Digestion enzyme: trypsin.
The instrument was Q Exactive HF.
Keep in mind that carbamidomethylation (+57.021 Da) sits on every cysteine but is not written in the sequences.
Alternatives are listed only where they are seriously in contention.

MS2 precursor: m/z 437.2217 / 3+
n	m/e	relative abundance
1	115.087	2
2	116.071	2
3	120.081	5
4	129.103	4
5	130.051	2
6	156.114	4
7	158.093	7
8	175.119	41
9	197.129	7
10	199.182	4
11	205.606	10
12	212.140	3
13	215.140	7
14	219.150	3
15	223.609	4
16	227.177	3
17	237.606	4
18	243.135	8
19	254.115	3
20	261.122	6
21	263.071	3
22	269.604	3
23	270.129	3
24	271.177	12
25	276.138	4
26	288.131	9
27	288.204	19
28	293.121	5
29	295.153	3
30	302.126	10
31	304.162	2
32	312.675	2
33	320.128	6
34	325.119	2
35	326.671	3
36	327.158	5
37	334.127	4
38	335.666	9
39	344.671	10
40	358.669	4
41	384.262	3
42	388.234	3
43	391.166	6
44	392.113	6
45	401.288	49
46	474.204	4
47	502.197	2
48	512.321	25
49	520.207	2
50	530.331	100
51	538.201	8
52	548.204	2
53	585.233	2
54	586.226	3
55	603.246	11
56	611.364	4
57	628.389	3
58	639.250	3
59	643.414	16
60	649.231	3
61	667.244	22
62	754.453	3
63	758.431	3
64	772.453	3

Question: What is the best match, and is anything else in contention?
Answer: M(+15.99)KDM(+15.99)ELELLR
Certainty: very high

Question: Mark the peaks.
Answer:
- y(1)-NH3, 158.093
- y(1), 175.119
- internal LL-CO, 199.182
- b(2)-CH4SO, 212.140
- internal EL-CO, 215.140
- internal LL, 227.177
- internal EL, 243.135
- internal DM(+15.99), 263.071
- b(4)++, 269.604
- y(2)-NH3, 271.177
- b(2), 276.138
- y(2), 288.204
- b(5)-H2O++, 325.119
- b(5)++, 334.127
- y(3)-NH3, 384.262
- b(3), 391.166
- internal DM(+15.99)E, 392.113
- y(3), 401.288
- b(4)-CH4SO, 474.204
- y(4)-H2O, 512.321
- internal KDM(+15.99)E, 520.207
- y(4), 530.331
- b(4), 538.201
- b(5)-CH4SO, 603.246
- a(5), 639.250
- y(5), 643.414
- b(5)-H2O, 649.231
- b(5), 667.244
- y(6)-H2O, 754.453
- y(6), 772.453

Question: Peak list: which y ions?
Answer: y1, y2, y3, y4, y5 and y6.

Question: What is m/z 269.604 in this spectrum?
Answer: Ion b(4)++ is the peak at m/z 269.604: the first 4 residues (MKDM), charge 2+.

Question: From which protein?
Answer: Laminin subunit beta-3 (LAMB3, Q13751), residues 1126 to 1135.